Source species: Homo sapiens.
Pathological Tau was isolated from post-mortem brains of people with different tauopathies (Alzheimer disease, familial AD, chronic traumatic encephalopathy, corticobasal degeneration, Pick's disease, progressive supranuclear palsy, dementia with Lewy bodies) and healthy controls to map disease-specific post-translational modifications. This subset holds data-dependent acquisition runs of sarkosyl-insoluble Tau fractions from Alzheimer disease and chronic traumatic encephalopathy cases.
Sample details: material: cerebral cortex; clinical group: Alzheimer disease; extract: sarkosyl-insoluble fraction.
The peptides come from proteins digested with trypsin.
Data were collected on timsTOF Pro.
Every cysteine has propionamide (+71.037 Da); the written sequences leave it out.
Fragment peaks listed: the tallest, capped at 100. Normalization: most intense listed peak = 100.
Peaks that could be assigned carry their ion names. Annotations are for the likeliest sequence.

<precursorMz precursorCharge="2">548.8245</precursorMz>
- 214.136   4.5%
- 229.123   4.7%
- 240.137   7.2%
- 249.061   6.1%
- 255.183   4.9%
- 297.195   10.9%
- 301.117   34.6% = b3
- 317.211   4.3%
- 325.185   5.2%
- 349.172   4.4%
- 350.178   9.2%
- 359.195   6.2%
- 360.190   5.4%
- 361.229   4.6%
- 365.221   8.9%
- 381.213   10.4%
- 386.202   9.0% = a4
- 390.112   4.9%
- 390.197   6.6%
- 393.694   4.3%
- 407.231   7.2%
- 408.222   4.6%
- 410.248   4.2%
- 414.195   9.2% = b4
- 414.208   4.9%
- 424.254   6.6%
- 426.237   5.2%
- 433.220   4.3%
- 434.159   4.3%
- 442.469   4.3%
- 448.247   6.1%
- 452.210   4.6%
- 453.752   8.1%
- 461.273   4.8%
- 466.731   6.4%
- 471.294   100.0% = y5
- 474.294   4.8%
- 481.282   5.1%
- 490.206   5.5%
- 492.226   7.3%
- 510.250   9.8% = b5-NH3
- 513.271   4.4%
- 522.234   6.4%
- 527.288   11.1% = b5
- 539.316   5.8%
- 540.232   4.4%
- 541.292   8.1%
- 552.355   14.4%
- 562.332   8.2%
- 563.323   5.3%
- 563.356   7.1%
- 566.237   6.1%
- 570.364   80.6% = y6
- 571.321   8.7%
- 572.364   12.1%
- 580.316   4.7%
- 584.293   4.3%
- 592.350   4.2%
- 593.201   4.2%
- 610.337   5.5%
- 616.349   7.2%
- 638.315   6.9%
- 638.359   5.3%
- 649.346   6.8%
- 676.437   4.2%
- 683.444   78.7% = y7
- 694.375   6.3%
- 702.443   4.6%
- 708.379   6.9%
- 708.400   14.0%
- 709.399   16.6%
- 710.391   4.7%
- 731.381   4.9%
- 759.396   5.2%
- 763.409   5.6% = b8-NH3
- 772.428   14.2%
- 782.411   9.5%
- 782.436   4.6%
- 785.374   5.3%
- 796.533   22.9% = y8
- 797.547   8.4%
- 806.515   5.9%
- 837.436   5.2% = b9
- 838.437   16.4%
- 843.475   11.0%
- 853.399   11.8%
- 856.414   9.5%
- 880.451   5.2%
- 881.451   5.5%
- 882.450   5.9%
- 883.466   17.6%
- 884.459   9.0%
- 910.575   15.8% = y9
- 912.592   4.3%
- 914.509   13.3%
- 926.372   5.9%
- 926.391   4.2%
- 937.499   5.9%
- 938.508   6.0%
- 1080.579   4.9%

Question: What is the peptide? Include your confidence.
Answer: {"GENLIVPGGIK": "almost certain, 99%"}

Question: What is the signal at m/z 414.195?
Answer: m/z 414.195 corresponds to b4, i.e. the first 4 residues (GENL), charge 1+.

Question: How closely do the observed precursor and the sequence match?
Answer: The computed m/z is 548.8217; the error is therefore +5.1 ppm.

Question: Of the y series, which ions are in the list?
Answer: y5, y6, y7, y8 and y9.